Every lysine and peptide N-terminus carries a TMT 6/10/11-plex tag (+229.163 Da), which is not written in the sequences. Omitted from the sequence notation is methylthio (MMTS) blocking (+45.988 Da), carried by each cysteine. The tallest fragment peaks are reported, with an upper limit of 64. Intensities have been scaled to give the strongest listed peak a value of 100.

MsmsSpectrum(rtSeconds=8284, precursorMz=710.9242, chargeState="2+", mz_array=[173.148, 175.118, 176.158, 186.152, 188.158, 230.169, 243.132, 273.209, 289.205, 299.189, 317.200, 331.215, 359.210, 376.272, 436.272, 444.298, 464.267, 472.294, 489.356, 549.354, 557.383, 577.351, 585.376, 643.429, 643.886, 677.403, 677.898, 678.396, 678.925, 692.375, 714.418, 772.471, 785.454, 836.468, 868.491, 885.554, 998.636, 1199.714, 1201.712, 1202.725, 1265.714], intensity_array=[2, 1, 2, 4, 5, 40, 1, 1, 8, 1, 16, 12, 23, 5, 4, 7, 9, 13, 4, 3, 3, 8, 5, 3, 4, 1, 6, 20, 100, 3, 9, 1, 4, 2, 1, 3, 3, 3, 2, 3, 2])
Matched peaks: 376.272 (y(1)), 489.356 (y(2)), 836.468 (y(5)), 359.210 (b(1)), 472.294 (b(2)), 585.376 (b(3)), 714.418 (b(4)), 785.454 (b(5)), 643.429 (y(4)-CH4SO), 772.471 (y(5)-CH4SO), 885.554 (y(6)-CH4SO), 998.636 (y(7)-CH4SO), 868.491 (b(6)-CH4SO), 331.215 (a(1)), 444.298 (a(2)), 557.383 (a(3)), 678.925 (precursor-CH4SO(2+)), 230.169 (cleaved tag)
Best match: EIIEAM(ox)LK, fair, 75%; else ELIEAM(ox)LK, speculative, 25%
The I/L forms fit the peaks equally well.

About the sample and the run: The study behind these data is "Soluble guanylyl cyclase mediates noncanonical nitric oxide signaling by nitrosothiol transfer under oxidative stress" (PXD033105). The study covers Mus musculus and Rattus norvegicus. The sample was digested using trypsin. Instrument | Q Exactive HF.